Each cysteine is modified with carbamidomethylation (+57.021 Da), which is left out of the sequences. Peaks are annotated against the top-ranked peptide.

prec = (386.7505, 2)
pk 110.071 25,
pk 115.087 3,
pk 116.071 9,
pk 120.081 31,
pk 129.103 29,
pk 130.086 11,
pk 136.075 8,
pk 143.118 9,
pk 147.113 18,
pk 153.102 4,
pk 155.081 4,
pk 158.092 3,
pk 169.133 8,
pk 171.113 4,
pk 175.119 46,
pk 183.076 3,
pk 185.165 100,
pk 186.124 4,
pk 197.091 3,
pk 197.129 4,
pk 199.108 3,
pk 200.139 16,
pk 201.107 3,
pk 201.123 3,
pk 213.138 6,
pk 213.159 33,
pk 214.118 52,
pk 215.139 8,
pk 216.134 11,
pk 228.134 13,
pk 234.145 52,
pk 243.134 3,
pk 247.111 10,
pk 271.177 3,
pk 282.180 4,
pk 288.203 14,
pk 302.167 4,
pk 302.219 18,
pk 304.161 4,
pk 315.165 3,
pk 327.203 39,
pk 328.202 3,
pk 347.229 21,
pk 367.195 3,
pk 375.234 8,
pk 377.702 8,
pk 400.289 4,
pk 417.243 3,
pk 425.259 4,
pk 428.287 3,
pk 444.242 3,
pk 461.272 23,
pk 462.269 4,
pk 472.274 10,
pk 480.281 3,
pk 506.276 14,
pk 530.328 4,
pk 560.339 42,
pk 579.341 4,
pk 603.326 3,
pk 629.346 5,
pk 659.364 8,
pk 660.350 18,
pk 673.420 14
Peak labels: 129.103 [y1-H2O], 130.086 [y1-NH3], 147.113 [y1], 185.165 [a2], 213.159 [b2], 216.134 [y2-H2O], 234.145 [y2], 315.165 [NIS internal], 327.203 [LVN internal], 347.229 [y3], 444.242 [y4-NH3], 461.272 [y4], 560.339 [y5], 673.420 [y6]
Assignment: VLVNISK
Probability correct: 0.99
Modified residues: none
Intensity explained: 48%
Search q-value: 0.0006
Protein: T-complex protein 1 subunit beta (NCU02207, Q7S465)
Residues: 80-86
Taxon: Neurospora crassa
Residues the ladder does not order: none

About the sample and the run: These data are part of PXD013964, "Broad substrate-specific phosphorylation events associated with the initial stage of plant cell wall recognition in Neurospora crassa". Species sampled: Neurospora crassa. Recorded for this sample: strain: FGSC 2489; genotype: wild type; medium: Vogel's salts, pre-grown on 2% sucrose; treatment: glucomannodextrins; dose: 2 mM; time: 2 minute. The peptides result from digestion with trypsin. Data were collected on Q Exactive.